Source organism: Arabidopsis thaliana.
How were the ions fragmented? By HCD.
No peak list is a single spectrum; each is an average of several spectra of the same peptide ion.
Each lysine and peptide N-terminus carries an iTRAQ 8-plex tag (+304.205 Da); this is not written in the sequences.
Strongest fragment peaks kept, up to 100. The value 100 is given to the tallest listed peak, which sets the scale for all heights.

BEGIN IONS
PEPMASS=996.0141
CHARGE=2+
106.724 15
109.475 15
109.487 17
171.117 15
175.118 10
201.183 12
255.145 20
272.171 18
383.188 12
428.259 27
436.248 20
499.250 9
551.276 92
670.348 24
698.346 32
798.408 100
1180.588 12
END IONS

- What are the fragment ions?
  175.118 -> y1, 255.145 -> y2-NH3, 272.171 -> y2, 383.188 -> int(PGID), 428.259 -> y4, 436.248 -> b1, 551.276 -> b2, 670.348 -> a3, 698.346 -> b3, 798.408 -> y8, 1180.588 -> y12

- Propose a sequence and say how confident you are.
  1) MDFIPGIDGPSEGVPR (0.99)

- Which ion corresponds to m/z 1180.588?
  What appears at m/z 1180.588 is y12, namely the last 12 residues (PGIDGPSEGVPR), charge 1+.

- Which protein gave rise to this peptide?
  UDP-D-apiose/UDP-D-xylose synthase 1 (AXS1, Q9ZUY6), residues 220 to 235 (not unique: other genes encoding it, 1).

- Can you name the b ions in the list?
  b1, b2 and b3.